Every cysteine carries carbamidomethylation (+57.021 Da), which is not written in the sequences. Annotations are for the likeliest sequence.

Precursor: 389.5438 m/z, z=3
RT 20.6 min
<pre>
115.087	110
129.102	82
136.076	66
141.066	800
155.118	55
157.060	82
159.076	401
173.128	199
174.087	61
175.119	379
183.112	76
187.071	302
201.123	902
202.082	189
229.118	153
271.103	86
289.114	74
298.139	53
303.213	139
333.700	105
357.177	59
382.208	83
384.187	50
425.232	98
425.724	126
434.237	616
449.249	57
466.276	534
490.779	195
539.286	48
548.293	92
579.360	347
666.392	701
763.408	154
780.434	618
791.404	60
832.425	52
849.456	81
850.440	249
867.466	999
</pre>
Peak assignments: Imm-Y (136.076), a2 (159.076), int LS-CO (173.128), int SN-CO (174.087), y1 (175.119), int LS-H2O (183.112), b2 (187.071), int LS (201.123), int SN (202.082), int DL (229.118), int SNS-H2O (271.103), int SNS (289.114), y2 (303.213), y5^2 (333.700), y6-NH3^2 (382.208), y7-H2O^2 (425.232), y7-NH3^2 (425.724), y7^2 (434.237), y3-NH3 (449.249), y3 (466.276), y8^2 (490.779), y9-H2O^2 (539.286), y9^2 (548.293), y4 (579.360), y5 (666.392), y6-NH3 (763.408), y6 (780.434), y7-H2O (849.456), y7-NH3 (850.440), y7 (867.466)
Assignment: ADLSNSLYKR
Chance of being right: 99%
Formula: C50H83N15O17 | Mass error: +0.4 ppm | Backbone bonds with an ion: 9 of 9 | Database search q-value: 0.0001 | From protein: Nebulette (NEBL, O76041) | Residues: 95-104 | Stretches of unproven order: none

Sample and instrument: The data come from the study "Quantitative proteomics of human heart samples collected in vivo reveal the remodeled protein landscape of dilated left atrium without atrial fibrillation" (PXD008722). Organism(s): Homo sapiens. The protein sample was treated with trypsin for digestion. Setup: Q Exactive, HCD.